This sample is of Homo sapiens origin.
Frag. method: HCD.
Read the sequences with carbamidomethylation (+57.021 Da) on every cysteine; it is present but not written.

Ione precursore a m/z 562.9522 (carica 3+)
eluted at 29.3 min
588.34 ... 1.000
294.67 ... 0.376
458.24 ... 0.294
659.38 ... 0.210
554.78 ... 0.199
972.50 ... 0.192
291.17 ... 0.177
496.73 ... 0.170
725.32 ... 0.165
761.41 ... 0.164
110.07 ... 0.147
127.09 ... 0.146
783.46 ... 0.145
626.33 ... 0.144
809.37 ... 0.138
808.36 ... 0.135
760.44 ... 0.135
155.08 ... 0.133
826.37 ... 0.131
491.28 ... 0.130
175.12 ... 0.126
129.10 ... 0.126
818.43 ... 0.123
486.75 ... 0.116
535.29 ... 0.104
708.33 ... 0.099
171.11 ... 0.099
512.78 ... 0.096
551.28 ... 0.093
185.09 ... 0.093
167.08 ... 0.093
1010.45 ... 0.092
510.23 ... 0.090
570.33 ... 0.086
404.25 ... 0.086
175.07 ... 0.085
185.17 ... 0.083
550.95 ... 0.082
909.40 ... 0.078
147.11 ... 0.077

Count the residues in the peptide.
Length: 18 residues.

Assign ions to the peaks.
588.34 (y6), 294.67 (y6++), 659.38 (y7), 291.17 (y3), 725.32 (b8), 110.07 (Imm-H), 808.36 (b9-H2O), 826.37 (b9), 491.28 (y5), 129.10 (y1-H2O), 171.11 (int(GI)), 185.09 (int(PS)), 167.08 (int(PS-H2O)), 1010.45 (b11-H2O), 510.23 (b5), 570.33 (y6-H2O), 404.25 (y4), 175.07 (a2), 909.40 (b10-H2O), 147.11 (y1)

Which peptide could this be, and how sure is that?
DSGIHSGATTTAPSLSGK 99%

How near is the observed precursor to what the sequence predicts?
Compared with the calculated m/z (562.9480), the error amounts to +7.5 ppm.

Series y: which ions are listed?
y1, y3, y4, y5, y6 and y7.

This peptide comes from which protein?
Catenin beta-1 (CTNNB1, P35222), residues 32 to 49.